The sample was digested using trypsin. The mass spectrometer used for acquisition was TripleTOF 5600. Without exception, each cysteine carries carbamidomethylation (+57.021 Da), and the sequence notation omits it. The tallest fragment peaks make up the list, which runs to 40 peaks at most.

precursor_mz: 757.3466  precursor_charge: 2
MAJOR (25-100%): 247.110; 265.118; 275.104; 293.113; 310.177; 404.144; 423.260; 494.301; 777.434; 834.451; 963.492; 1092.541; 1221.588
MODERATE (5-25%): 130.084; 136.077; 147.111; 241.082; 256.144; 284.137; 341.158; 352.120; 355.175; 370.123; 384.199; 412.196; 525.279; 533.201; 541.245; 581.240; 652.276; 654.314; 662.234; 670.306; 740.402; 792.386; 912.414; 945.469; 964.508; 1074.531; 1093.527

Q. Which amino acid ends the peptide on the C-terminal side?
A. K = lysine.

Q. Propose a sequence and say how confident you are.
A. EYEEEGPWAIYK - firm, 99%

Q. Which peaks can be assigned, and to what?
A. 834.45: y7; 1221.59: y10; 963.49: y8; 777.43: y6; 1092.54: y9; 265.12: a2; 310.18: y2; 494.30: y4; 423.26: y3; 293.11: b2; 404.14: b3-H2O; 275.10: b2-H2O; 412.20: int(GPWA); 1074.53: y9-H2O; 945.47: y8-H2O; 136.08: imm(Y); 130.08: y1-NH3; 662.23: b5-H2O; 355.18: int(PWA); 147.11: y1

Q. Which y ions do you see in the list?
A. y1, y2, y3, y4, y6, y7, y8, y9 and y10.

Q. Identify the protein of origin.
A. Actin-like protein 7B (A0A4X1SP70), residues 396 to 407; number of other genes with the same peptide: 1.